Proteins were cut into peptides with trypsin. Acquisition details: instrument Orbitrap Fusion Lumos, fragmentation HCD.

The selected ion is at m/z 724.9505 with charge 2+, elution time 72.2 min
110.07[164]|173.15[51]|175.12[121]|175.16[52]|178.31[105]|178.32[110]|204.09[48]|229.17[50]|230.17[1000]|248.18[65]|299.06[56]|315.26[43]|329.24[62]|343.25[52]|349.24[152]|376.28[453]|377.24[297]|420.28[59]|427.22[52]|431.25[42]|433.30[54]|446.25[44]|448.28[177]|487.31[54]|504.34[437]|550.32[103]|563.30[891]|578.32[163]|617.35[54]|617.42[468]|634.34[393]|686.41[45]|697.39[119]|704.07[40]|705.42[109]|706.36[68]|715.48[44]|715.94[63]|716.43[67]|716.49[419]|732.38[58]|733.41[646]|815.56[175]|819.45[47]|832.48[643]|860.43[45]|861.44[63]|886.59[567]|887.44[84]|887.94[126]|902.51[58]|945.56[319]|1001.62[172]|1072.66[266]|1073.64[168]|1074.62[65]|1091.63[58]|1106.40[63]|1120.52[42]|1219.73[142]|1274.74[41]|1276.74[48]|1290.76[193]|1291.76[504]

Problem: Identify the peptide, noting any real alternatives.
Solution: [TMT6plex]-FADAVVIQK[TMT6plex] (confident)

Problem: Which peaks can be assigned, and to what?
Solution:
  230.17 cleaved tag
  349.24 a1
  376.28 y1
  377.24 b1
  420.28 a2
  448.28 b2
  487.31 y2-NH3
  504.34 y2
  563.30 b3
  617.42 y3
  634.34 b4
  705.42 a5
  715.94 precursor-H2O++
  716.43 precursor-NH3++
  716.49 y4
  733.41 b5
  815.56 y5
  832.48 b6
  886.59 y6
  945.56 b7
  1001.62 y7
  1072.66 y8